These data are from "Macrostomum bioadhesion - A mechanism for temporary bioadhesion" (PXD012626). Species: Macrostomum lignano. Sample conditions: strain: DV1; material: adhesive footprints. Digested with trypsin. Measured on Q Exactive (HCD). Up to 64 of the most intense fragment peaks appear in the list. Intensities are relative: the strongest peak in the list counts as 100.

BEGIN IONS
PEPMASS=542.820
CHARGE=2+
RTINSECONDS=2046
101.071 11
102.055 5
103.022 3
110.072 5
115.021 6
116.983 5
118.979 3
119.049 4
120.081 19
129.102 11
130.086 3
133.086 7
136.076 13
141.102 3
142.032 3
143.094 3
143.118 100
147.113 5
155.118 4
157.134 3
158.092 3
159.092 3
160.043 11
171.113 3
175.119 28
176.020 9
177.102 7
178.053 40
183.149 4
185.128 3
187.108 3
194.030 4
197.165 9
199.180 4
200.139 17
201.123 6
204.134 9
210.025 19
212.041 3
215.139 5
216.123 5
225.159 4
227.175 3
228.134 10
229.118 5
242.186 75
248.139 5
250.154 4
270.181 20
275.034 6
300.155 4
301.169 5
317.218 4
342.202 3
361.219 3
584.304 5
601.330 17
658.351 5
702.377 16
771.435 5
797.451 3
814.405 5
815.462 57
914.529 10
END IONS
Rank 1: [Carbamidomethyl]-LVITPLTDR
Assignment confidence: 90%
Mods: carbamidomethylation on the N-terminus
Matched intensity: 51%
Observed mass: 1083.625 Da
Residues the ladder does not order: P5-D8
Assignments:
143.118: a1
158.092: y1-17
171.113: b1
175.119: y1
215.139: internal IT
242.186: a2
270.181: b2
301.169: y5(2+)
584.304: y5-17
601.330: y5
702.377: y6
797.451: y7-18
815.462: y7
914.529: y8